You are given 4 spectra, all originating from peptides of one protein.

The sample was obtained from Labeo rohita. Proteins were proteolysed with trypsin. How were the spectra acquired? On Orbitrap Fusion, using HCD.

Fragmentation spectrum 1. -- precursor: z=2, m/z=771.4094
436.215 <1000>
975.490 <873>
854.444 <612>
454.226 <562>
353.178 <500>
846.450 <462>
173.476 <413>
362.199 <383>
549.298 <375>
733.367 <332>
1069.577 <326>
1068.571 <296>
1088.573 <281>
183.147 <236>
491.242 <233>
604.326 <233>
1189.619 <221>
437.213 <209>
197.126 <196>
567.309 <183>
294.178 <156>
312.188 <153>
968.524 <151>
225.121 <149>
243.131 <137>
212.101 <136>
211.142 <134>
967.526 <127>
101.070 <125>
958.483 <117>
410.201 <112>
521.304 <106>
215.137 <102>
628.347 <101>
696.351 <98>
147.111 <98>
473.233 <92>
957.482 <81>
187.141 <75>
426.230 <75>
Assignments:
147.111	y1
362.199	y3
491.242	y4
604.326	y5
733.367	y6
846.450	y7
975.490	y8
1088.573	y9
1189.619	y10
225.121	b2
353.178	b3
454.226	b4
567.309	b5
696.351	b6
473.233	y4-H2O
957.482	y8-H2O
436.215	b4-H2O
549.298	b5-H2O
197.126	a2
426.230	a4
187.141	internal TL-CO
215.137	internal TL
243.131	internal LE
101.070	immonium Q
What it could be:
  [-17.0265]-QIQTLEIELESQK (99%)

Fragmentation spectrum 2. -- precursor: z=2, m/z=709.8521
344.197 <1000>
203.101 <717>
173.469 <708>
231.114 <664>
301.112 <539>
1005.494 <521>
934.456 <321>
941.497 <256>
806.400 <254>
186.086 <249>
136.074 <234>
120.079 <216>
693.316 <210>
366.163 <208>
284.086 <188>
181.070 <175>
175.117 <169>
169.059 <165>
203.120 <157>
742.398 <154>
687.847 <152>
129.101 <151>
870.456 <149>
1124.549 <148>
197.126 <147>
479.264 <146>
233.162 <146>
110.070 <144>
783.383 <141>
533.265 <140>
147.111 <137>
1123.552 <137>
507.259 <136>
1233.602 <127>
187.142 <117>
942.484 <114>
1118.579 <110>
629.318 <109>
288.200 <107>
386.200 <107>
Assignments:
175.117	y1
288.200	y2
693.316	y5
806.400	y6
934.456	y7
1005.494	y8
1118.579	y9
1233.602	y10
186.086	b2
301.112	b3
629.318	y5-CH4SO
742.398	y6-CH4SO
870.456	y7-CH4SO
941.497	y8-CH4SO
169.059	b2-NH3
284.086	b3-NH3
What it could be:
  GQDLAQIM[+15.9949]EEIR (99%)

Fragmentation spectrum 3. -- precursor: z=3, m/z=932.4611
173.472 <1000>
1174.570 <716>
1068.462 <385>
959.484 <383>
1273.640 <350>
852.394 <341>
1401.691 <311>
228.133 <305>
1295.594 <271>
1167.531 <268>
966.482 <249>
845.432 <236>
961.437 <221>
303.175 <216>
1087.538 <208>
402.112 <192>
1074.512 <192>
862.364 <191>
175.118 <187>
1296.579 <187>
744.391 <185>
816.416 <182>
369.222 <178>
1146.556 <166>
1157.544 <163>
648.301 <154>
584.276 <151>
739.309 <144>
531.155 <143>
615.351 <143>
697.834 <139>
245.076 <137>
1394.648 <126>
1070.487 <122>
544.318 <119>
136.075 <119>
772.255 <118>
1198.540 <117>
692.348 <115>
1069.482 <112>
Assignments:
175.118	y1
303.175	y3
544.318	y5
615.351	y6
744.391	y7
845.432	y8
959.484	y9
1087.538	y10
1174.570	y11
1273.640	y12
1401.691	y13
739.309	b6
852.394	b7
1068.462	b9
1167.531	b10
584.276	b10^2
1295.594	b11
648.301	b11^2
1394.648	b12
697.834	b12^2
1157.544	y11-NH3
692.348	y13-H2O^2
228.133	internal VQ
What it could be:
  AWHESQISEVQVQVSQNTEALQGAR (99%)

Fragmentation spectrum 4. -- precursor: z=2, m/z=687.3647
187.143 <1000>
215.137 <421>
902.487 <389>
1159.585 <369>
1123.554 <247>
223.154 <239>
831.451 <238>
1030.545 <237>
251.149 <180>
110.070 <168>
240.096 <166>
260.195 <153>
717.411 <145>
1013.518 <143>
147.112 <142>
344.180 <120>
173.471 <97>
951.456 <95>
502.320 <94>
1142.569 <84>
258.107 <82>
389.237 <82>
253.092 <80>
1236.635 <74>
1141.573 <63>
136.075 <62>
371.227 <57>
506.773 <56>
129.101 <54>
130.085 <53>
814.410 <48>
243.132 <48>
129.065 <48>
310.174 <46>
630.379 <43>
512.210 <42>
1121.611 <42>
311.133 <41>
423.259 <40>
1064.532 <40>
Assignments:
147.112	y1
260.195	y2
389.237	y3
502.320	y4
630.379	y5
717.411	y6
831.451	y7
902.487	y8
1030.545	y9
1159.585	y10
215.137	b2
344.180	b3
129.101	y1-H2O
130.085	y1-NH3
371.227	y3-H2O
1013.518	y9-NH3
506.773	y9-H2O^2
1141.573	y10-H2O
1142.569	y10-NH3
187.143	a2
240.096	internal EQ-H2O
243.132	internal LE
258.107	internal EQ
What it could be:
  TLEQANSQLELK (99%)

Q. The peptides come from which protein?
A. Type I cytoskeletal 18 (ROHU_030168, A0A498L7I0).

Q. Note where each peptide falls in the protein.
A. TLEQANSQLELK (107-118), GQDLAQIMEEIR (249-260), AWHESQISEVQVQVSQNTEALQGAR (276-300), QIQTLEIELESQK (309-321).

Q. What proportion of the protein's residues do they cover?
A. 62 out of 434 residues (14%).